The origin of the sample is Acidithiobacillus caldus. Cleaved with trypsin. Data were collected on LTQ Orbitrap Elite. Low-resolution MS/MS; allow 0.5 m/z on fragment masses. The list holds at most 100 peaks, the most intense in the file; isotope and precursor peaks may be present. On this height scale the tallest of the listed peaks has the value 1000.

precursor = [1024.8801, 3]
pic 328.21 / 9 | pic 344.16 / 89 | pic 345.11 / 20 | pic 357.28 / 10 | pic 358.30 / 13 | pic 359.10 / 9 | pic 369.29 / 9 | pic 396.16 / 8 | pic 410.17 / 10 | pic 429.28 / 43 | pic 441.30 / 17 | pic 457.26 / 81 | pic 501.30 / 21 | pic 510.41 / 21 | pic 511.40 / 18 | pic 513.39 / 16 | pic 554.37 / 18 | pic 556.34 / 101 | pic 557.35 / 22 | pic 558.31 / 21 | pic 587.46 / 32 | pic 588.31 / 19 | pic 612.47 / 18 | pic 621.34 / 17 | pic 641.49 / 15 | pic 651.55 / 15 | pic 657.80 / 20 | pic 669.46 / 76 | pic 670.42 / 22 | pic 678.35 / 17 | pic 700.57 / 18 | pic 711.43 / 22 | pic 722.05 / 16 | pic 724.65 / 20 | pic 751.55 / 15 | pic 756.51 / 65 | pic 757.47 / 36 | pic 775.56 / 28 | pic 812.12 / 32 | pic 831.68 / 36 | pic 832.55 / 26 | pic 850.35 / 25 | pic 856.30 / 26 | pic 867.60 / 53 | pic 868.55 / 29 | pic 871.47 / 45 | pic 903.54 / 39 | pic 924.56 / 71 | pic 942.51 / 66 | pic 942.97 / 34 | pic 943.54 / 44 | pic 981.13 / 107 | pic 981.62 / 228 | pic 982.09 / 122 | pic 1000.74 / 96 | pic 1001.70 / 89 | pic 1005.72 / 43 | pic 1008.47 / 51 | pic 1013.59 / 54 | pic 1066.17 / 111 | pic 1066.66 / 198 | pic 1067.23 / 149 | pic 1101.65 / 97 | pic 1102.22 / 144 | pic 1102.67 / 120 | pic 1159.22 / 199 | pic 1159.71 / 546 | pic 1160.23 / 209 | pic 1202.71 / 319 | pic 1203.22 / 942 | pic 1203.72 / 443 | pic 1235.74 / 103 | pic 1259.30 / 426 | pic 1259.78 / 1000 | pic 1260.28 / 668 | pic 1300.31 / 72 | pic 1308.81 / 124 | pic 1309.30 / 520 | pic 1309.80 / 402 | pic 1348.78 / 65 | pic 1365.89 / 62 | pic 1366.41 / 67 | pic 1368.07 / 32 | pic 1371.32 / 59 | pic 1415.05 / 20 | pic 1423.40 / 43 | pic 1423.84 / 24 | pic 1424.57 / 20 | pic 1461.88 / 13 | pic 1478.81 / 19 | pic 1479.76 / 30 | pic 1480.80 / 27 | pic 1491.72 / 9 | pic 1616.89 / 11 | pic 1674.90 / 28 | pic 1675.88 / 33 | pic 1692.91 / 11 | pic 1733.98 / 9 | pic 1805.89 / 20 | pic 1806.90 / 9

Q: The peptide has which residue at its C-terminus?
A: Lysine (K).

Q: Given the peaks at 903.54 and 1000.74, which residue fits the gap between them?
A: gap=97.20; residue=proline (P); residue mass=97.05

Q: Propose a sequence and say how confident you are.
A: DLDIVLSDAAVNLLAETGFDPVYGARPLK (99%)

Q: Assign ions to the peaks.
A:
  1259.30 y(24) 2+
  1202.71 y(23) 2+
  1159.22 y(22) 2+
  1308.81 y(25) 2+
  1066.17 y(20) 2+
  981.13 y(18) 2+
  556.34 b(5)
  1101.65 y(21) 2+
  1000.74 y(9)
  344.16 b(3)
  457.26 b(4)
  669.46 b(6)
  942.51 b(9)
  756.51 b(7)
  1013.59 b(10)
  867.60 y(16) 2+
  871.47 b(8)
  429.28 a(4)
  903.54 y(8)
  757.47 b(7) isotope
  775.56 y(14) 2+
  670.42 b(6) isotope
  557.35 b(5) isotope

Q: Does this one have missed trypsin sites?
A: No.

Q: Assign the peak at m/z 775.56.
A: The ion y(14) 2+ accounts for m/z 775.56: the last 14 residues (ETGFDPVYGARPLK), charge 2+.

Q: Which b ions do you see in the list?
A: b3, b4, b5, b6, b7, b8, b9 and b10.

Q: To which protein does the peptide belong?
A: Chaperone protein ClpB (clpB, A0A1E7YLA4), residues 794 to 822.